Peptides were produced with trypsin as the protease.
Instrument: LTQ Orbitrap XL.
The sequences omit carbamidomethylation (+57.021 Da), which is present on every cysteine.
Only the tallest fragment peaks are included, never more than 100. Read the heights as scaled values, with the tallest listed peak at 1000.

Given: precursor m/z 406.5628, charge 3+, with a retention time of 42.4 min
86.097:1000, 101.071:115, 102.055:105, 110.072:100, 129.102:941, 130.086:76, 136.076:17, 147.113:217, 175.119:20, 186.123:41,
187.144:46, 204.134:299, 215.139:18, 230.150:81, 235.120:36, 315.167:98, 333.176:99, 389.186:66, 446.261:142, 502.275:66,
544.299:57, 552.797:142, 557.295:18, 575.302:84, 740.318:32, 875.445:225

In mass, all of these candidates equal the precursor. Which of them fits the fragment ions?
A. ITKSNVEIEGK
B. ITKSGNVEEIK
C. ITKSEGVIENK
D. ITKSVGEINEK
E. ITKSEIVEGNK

Answer: A
b and y ions matched in the spectrum: 9 for A, 5 for B, 5 for C, 5 for D and 5 for E.

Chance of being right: 99%
What each peak is: {"imm. L/I": 86.097, "imm. E": 102.055, "y1-18": 129.102, "y1-17": 130.086, "y1": 147.113, "y2-18": 186.123, "a2": 187.144, "y2": 204.134, "b2": 215.139, "internal TK": 230.150, "y3-18": 315.167, "y3": 333.176, "y4": 446.261, "y9^2": 502.275, "y10^2": 552.797, "y5-18": 557.295, "y5": 575.302, "y8": 875.445}